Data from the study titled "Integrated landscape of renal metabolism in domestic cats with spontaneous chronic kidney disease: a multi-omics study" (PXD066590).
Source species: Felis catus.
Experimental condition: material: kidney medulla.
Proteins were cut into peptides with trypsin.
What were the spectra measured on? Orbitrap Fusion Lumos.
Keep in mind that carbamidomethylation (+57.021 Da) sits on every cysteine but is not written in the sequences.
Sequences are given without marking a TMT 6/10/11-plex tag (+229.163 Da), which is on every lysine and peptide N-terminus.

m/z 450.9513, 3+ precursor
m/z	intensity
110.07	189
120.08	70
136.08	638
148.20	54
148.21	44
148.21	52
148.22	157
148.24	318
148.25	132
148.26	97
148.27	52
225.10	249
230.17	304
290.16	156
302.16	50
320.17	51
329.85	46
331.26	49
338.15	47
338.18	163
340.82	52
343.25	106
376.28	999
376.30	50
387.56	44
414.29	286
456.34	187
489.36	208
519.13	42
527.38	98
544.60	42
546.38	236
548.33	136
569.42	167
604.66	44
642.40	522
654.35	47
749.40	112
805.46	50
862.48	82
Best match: LALDYGIK
ID confidence: 0.65
Other possibilities: LAIDYGIK - 0.35
These differ only by I and L, which have the same mass.
Observed mass: 1349.832 Da
Marked peaks (best match): y1 at 376.28, Y immonium at 136.08, b4 at 642.40, whole tag at 230.17, b2 at 414.29, y3 at 546.38, y2 at 489.36, b1 at 343.25, b3 at 527.38, b6 at 862.48, b5 at 805.46